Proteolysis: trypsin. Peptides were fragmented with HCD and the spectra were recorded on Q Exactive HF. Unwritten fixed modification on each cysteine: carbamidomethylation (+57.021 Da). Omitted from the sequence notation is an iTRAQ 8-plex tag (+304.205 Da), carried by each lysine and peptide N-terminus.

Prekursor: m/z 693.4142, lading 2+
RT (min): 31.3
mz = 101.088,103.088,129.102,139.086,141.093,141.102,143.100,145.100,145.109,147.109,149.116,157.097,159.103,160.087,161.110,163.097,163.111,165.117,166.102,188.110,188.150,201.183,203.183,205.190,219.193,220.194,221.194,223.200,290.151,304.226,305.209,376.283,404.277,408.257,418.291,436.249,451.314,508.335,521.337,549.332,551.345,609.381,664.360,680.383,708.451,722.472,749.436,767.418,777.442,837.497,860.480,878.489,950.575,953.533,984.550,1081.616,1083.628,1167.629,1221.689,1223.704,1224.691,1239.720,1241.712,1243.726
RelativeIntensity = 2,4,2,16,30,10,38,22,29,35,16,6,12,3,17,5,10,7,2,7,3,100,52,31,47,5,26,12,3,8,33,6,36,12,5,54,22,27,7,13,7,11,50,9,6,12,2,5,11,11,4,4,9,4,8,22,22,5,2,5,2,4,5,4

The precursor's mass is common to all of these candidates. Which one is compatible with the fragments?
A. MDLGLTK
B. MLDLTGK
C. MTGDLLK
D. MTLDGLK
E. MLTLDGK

Candidate B.

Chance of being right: 99%
Fragment assignments:
305.209 → whole tag
408.257 → a1
436.249 → b1
451.314 → y1
508.335 → y2
521.337 → a2
549.332 → b2
609.381 → y3
664.360 → b3
722.472 → y4
777.442 → b4
837.497 → y5
860.480 → b5-18
878.489 → b5
950.575 → y6